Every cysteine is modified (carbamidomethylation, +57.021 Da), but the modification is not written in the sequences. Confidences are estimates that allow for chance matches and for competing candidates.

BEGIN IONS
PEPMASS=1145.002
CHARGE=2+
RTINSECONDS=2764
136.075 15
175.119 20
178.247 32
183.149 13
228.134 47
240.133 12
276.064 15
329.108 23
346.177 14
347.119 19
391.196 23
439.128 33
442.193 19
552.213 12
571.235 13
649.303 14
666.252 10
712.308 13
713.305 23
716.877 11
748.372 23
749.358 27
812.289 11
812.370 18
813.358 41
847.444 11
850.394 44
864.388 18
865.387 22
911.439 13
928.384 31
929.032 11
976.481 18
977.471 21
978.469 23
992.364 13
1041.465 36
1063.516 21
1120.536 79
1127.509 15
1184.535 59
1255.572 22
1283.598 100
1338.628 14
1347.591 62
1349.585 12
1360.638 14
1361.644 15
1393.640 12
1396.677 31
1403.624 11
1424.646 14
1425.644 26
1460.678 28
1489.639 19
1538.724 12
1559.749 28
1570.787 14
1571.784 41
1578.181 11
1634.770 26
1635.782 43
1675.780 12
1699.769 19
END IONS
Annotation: 175.119 is y1 +R, 713.305 is y5, 812.370 is y6 +V, 911.439 is y7 +V, 1127.509 is y9 +SE, 1184.535 is y10 +G, 1347.591 is y11 +Y, 1460.678 is y12 +L, 228.134 is b2 +LN, 391.196 is b3 +Y, 666.252 is b5 +CD, 649.303 is y5-CH4SO, 748.372 is y6-CH4SO, 847.444 is y7-CH4SO, 976.481 is y8-CH4SO, 1063.516 is y9-CH4SO, 1120.536 is y10-CH4SO, 1283.598 is y11-CH4SO, 1396.677 is y12-CH4SO, 1559.749 is y13-CH4SO, 812.289 is b6-NH3, 439.128 is internal YCD, 552.213 is internal CDYL, 136.075 is immonium Y
Candidates:
#1 LNYCDYLYGSEVVNM[Oxidation]NYR (confidence 99%)
Backbone bonds with an ion: 11 of 17 | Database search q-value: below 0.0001 | Precursor neutral mass: 2287.989 Da | Residues the ladder does not order: L1-N2, C4-D5, S10-E11, N14-Y17

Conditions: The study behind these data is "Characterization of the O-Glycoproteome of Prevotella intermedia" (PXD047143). The biological source of the sample is Prevotella intermedia ATCC 25611 = DSM 20706. Recorded for this sample: strain: ATCC 25611. The proteins had been digested by trypsin. Instrument: Orbitrap Fusion Lumos.